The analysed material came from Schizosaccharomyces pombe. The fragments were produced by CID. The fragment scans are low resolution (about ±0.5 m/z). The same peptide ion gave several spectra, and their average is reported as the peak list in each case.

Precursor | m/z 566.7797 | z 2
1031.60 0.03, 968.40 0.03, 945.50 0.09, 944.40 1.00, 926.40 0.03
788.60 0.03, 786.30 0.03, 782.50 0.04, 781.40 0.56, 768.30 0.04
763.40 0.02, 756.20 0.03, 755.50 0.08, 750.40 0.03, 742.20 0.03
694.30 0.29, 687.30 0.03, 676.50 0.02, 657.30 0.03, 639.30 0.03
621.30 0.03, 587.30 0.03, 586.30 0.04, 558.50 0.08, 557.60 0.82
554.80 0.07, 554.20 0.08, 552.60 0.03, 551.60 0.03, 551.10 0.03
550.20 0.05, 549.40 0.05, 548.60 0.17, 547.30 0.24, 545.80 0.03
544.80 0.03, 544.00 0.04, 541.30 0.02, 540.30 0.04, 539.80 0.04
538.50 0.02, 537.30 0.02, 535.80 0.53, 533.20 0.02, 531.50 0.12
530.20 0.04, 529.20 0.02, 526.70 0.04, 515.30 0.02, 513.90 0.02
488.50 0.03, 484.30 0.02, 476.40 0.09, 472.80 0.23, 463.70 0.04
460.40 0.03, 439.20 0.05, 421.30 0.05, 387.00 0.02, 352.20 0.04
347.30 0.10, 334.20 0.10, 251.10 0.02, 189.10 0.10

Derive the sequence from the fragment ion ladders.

Precursor at m/z 566.7797 and 2+, hence neutral mass 1131.545 Da.

From a start of water plus a proton (19.018), the y ions read from the C-terminal end:
y(n) 347.30: +328.28 = unidentified residues
y(n) 476.40: +129.10 = E
y(n) 547.30: +70.90 = A
y(n) 694.30: +147.00 = F
y(n) 781.40: +87.10 = S
y(n) 944.40: +163.00 = Y
y(n) 1031.60: +87.20 = S
Going from the last y ion to the whole peptide (MH+): 100.95 = T

b-ion ladder, read starting at the N-terminus, from a single proton (1.007):
b2 189.10: +188.09 = possibly G + M, or S + T (order not shown)
b3 352.20: +163.10 = Y
b4 439.20: +87.00 = S
b5 586.30: +147.10 = F
b6 657.30: +71.00 = A
b7 786.30: +129.00 = E
Spacing between the final b ion and MH+ minus water: 328.24 = unidentified residues

So far the sequence reads TSYSFAE{328.28}, with masses in place of the unread parts.

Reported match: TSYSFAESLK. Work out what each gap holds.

328.28 Da is SLK, whose residues add up to 328.211.
Whole peptide: calculated 1131.545 Da, measured 1131.545.

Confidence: 99%
Fragment ions:
ion	m/z
y(8)	944.40
precursor-H2O^2	557.60
y(7)	781.40
y(6)	694.30
y(5)	547.30
y(8)^2	472.80
b(3)-H2O	334.20
b(2)	189.10
y(3)	347.30
y(4)	476.40
y(8) iso1	945.50
b(4)	439.20
b(7)-H2O	768.30
b(5)	586.30
y(7) iso1	782.50
b(3)	352.20
b(9)-H2O	968.40
y(8)-H2O	926.40
b(6)-H2O	639.30
b(6)	657.30
b(7)	786.30
y(9)	1031.60
y(7)-H2O	763.40
y(5)-H2O	529.20